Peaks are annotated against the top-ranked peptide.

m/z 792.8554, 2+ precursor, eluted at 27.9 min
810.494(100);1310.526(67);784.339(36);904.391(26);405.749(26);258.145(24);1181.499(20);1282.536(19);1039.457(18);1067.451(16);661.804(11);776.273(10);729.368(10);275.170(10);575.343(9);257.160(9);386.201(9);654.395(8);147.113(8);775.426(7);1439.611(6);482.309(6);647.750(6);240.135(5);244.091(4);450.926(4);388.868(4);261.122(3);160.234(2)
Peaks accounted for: y1 (147.113) | int. EN (244.091) | y2-H2O (257.160) | y2-NH3 (258.145) | y2 (275.170) | y3-H2O (386.201) | y10^2+ (661.804) | p-NH3^2+ (784.339) | b7 (904.391) | a8 (1039.457) | b8 (1067.451) | b9 (1181.499) | a10 (1282.536) | b10 (1310.526)
Best hit: FDRENQNYNEQK [99%]
Mods: none
Monoisotopic mass: 1583.6964 Da
Matched intensity: 57%
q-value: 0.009
Observed mass: 1583.696 Da
Residues whose order the peaks leave open: F1-D2, R3-N7

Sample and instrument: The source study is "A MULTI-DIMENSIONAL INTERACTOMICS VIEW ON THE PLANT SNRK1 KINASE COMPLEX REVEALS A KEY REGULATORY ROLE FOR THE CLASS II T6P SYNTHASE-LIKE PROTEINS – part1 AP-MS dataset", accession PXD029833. Species of origin: Arabidopsis thaliana. For digestion, trypsin was used.